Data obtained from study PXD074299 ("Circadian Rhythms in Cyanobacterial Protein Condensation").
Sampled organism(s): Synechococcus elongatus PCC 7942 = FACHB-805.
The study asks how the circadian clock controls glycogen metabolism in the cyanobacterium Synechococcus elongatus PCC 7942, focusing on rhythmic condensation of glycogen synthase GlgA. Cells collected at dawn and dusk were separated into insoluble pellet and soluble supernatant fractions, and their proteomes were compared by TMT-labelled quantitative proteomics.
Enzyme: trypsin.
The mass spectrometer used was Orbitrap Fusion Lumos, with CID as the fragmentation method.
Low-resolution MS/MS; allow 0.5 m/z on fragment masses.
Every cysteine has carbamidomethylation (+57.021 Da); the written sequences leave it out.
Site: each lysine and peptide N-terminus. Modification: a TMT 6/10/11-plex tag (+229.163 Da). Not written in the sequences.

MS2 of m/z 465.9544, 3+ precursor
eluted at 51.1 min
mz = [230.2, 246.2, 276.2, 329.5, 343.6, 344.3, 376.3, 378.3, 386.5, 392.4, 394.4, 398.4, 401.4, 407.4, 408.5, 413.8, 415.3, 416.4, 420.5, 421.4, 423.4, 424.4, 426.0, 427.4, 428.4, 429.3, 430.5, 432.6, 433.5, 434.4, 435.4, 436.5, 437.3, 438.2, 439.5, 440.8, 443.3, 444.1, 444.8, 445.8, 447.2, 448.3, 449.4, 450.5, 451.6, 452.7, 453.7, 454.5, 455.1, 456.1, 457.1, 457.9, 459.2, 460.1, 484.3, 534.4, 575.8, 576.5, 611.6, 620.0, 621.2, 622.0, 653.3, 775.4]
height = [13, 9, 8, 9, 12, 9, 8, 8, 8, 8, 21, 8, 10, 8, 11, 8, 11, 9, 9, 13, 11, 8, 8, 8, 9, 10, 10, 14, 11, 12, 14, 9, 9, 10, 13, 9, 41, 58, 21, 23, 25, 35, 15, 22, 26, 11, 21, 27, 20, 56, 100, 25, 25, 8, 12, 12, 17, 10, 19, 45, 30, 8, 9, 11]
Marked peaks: 246.2 [y2], 484.3 [y4], 534.4 [y7++], 392.4 [b3++], 457.1 [b4++], 575.8 [b6++], 611.6 [b7++]
First choice: VKPETHAR (strong, 95%)
PTMs: only the fixed ones | Molecular formula: C56[13C]8H108N16[15N]2O16 | Calculated mass: 1394.8400 Da | Intensity explained: 16% | Cleavages seen: 5 of 7 | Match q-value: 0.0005 | Source protein: thioredoxin-dependent peroxiredoxin (Synpcc7942_1806, Q31M83) | Residues: 138-145 | Taxon: Synechococcus elongatus | Stretches of unproven order: K2-P3, T5-H6